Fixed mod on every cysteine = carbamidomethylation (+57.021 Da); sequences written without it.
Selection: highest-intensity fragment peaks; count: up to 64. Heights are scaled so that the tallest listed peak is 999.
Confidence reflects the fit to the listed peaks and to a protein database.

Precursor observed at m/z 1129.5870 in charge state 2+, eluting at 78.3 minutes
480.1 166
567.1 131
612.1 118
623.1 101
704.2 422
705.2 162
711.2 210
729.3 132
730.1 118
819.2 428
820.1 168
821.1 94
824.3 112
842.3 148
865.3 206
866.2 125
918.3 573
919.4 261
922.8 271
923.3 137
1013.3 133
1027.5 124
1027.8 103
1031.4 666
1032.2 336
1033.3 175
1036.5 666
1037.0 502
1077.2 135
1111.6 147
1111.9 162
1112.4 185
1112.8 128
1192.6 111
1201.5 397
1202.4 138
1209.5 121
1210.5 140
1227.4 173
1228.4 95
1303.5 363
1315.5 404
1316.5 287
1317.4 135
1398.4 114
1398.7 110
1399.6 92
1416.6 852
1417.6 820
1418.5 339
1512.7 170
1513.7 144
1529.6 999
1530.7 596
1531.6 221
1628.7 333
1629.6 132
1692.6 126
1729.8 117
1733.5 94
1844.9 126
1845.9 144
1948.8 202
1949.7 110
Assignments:
mz,ion
480.1,y4
567.1,y5 +S
704.2,y6 +H
819.2,y7 +D
918.3,y8 +V
1031.4,y9 +I
1201.5,y11 +AV
1315.5,y12 +N
1416.6,y13 +T
1529.6,y14 +I
1628.7,y15 +V
1729.8,y16 +T
865.3,y16(2+)
1844.9,y17 +D
922.8,y17(2+)
1036.5,y20(2+) +GAV
729.3,b8
842.3,b9 +I
1227.4,b13
1948.8,b20
1112.4,y10-H2O
1512.7,y14-NH3
1027.5,y20-H2O(2+)
612.1,b7-H2O
711.2,b8-H2O
824.3,b9-H2O
1209.5,b13-H2O
1210.5,b13-NH3
705.2,y6 iso1
820.1,y7 iso1
919.4,y8 iso1
1032.2,y9 iso1
1202.4,y11 iso1
1228.4,b13 iso1
1316.5,y12 iso1
1417.6,y13 iso1
1513.7,y14-NH3 iso1
1530.7,y14 iso1
1629.6,y15 iso1
1845.9,y17 iso1
1949.7,b20 iso1
Top candidate: ADGAVDTVITNAVIVDHSGIYK
P(correct): 0.99
Precursor mass error: +0.2 ppm | Intensity explained: 76% | Bonds covered: 15 of 21 | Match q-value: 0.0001 | Precursor neutral mass: 2257.159 Da

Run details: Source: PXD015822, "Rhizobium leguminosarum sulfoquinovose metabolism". The sample originates from Rhizobium cf. leguminosarum. The study examines how Rhizobium leguminosarum metabolises sulfoquinovose by comparing whole-cell proteomes of cultures grown with and without sulfoquinovose. Five biological replicates per growth condition were analysed by label-free quantification. Experimental condition: material: whole cell lysate; treatment: sulfoquinovose. Protease for the digest: trypsin. Instrument = LTQ Orbitrap Elite; fragmentation = CID. Fragments were measured at unit resolution, so match them within 0.5 m/z.